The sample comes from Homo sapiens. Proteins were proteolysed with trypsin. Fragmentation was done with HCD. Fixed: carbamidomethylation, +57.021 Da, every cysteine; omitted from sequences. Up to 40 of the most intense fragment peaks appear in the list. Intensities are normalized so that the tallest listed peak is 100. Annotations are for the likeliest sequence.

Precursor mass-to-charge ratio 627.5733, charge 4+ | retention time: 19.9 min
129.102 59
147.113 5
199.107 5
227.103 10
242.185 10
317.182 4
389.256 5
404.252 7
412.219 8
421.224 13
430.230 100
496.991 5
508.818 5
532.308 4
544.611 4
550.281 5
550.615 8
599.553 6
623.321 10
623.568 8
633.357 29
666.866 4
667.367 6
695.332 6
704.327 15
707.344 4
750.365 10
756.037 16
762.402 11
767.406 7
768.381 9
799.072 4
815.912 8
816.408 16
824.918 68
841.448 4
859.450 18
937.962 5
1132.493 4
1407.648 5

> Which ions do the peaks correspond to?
{"y(1)": 147.113, "y(3)": 404.252, "y(4)": 532.308, "y(5)": 633.357, "y(5)^2": 317.182, "y(6)": 762.402, "y(7)": 859.450, "y(7)^2": 430.230, "y(20)^3": 756.037, "b(2)": 242.185, "b(3)": 389.256, "b(8)^2": 508.818, "b(11)^2": 666.866, "b(14)^2": 767.406, "b(15)^2": 824.918, "b(15)^3": 550.281, "b(17)^2": 937.962, "y(1)-H2O": 129.102, "y(7)-H2O": 841.448, "y(7)-H2O^2": 421.224, "b(15)-H2O^2": 815.912, "b(15)-NH3^2": 816.408, "prec-NH3^4": 623.321, "int. PE-CO": 199.107, "int. PE": 227.103, "b(15)^3 iso1": 550.615, "prec-NH3^4 iso1": 623.568, "b(11)^2 iso1": 667.367}

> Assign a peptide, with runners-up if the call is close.
IKFKEKNKNSDGGSDPETQKEK
Assignment confidence: 99%

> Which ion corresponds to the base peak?
At m/z 430.230: y(7)^2, corresponding to the last 7 residues (PETQKEK), charge 2+.

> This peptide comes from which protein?
WW domain-binding protein 4 (WBP4, O75554), residues 249 to 270.

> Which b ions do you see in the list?
b2, b3, b8, b11, b14, b15 and b17.